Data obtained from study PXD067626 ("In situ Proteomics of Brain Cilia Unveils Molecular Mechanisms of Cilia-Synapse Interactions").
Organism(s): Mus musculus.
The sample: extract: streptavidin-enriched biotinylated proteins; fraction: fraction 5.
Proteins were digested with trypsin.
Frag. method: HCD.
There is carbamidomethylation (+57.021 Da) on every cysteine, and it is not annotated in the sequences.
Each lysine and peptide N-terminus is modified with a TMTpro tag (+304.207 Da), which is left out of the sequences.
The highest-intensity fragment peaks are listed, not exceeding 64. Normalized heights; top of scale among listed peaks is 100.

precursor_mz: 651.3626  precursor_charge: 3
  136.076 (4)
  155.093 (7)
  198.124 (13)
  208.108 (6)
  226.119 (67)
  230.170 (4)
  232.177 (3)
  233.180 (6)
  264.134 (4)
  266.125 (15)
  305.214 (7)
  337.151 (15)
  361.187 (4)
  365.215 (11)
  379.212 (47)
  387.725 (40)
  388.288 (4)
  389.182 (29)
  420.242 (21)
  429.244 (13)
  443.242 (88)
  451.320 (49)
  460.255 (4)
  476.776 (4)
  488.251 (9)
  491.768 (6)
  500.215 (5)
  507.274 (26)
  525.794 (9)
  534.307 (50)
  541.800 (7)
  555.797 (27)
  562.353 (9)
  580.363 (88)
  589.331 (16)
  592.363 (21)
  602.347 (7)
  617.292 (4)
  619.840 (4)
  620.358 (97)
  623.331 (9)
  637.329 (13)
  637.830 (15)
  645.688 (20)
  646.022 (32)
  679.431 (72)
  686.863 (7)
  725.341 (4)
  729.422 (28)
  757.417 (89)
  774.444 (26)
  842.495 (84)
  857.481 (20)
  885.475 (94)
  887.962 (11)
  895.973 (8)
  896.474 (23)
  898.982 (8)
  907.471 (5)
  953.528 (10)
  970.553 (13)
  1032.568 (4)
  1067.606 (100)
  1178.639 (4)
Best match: DSLHQPQYVEK, probability 0.99
Mods: only the fixed ones
Calculated mass: 1951.0660 Da
Precursor mass error: -0.0 ppm
Bonds covered: 10 of 10
Precursor neutral mass: 1951.066 Da
Fragment matches:
1067.606 y6
620.358 b3
885.475 b5
757.417 b4
443.242 b5²⁺
580.363 y2
842.495 y4
679.431 y3
226.119 int(QP)
534.307 y6²⁺
451.320 y1
379.212 b4²⁺
646.022 precursor-NH3³⁺ M+1
389.182 int(PQY)
729.422 a4
555.797 b7²⁺
507.274 b2
420.242 b1
592.363 a3
857.481 a5
645.688 precursor-NH3³⁺
589.331 y7-H2O²⁺
637.830 b8²⁺ M+1
266.125 int(HQ)
198.124 int(QP-CO)
637.329 b8²⁺
970.553 y5
953.528 y5-NH3
562.353 y2-H2O
488.251 int(PQYV)
525.794 y6-NH3²⁺
602.347 b3-H2O
686.863 b9²⁺
305.214 tag ion
491.768 b6²⁺
476.776 y5-H2O²⁺
136.076 Imm-Y
617.292 int(PQYVE)
1178.639 y7-NH3